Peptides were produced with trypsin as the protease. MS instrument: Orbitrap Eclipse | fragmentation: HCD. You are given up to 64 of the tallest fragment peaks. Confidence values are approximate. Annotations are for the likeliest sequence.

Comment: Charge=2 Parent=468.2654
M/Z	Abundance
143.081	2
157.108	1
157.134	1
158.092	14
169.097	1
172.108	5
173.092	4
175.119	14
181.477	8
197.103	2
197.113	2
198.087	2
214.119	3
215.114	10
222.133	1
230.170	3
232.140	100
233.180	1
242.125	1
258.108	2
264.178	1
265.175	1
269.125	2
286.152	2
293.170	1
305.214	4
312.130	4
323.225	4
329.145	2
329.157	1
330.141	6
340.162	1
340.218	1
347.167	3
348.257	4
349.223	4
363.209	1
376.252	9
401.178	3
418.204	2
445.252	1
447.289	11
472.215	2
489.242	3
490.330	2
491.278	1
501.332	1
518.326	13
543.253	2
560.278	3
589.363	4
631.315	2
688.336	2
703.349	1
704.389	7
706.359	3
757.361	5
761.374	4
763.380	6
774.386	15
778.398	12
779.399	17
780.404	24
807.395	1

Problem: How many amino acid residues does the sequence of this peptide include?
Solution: 7 residues long.

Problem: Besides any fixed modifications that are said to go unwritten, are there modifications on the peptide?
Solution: Yes: a TMTpro tag on the N-terminus.

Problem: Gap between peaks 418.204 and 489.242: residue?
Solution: The gap equals 71.038 and corresponds to alanine (A), which has a residue mass of 71.037.

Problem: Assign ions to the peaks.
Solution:
175.119	y1
232.140	y2
347.167	y3
418.204	y4
489.242	y5
560.278	y6
376.252	b1
447.289	b2
518.326	b3
589.363	b4
704.389	b5
157.108	y1-H2O
158.092	y1-NH3
215.114	y2-NH3
329.157	y3-H2O
330.141	y3-NH3
401.178	y4-NH3
472.215	y5-NH3
543.253	y6-NH3
348.257	a1
490.330	a3
143.081	int. AA
214.119	int. AAA
258.108	int. AAD
329.145	int. AAAD
305.214	tag ion

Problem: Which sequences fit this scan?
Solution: [+304.2071]-AAAADGR, 0.99

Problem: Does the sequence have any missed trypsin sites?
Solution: The peptide contains none.